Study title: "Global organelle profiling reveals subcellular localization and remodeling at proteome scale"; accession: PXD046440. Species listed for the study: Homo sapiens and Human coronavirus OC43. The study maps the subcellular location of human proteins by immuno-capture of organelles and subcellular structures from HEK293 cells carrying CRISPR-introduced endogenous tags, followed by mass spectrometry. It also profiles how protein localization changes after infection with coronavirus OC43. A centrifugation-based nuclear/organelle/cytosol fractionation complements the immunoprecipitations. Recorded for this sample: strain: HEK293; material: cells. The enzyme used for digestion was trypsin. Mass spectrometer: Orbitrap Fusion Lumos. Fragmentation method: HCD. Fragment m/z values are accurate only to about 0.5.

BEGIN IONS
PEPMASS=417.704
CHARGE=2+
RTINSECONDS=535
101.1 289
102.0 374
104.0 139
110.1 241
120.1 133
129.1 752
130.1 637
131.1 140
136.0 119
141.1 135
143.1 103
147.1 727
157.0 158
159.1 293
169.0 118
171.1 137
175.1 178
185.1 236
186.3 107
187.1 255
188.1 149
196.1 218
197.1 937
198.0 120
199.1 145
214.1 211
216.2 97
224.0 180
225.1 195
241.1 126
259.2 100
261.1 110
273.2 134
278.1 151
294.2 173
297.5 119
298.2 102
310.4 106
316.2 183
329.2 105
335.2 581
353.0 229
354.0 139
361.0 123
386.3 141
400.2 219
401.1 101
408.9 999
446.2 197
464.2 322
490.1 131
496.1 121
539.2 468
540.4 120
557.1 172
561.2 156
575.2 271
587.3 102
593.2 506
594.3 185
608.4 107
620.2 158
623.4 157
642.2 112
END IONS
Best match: QLEEGMK [0.99]
Bonds covered: 5 of 6; From protein: Centrosomal protein of 290 kDa (CEP290, O15078); Organism: Homo sapiens; Order not shown by the fragments: Q1-L2
Ions assigned: a1 = 101.1, imm. M = 104.0, y1-H2O = 129.1, y1 = 147.1, a2 = 214.1, b2-H2O = 224.0, b2-NH3 = 225.1, y2 = 278.1, y3 = 335.2, parent-H2O^2 = 408.9, y4 = 464.2, b5-H2O = 539.2, b5 = 557.1, y5 = 593.2, y5 M+1 = 594.3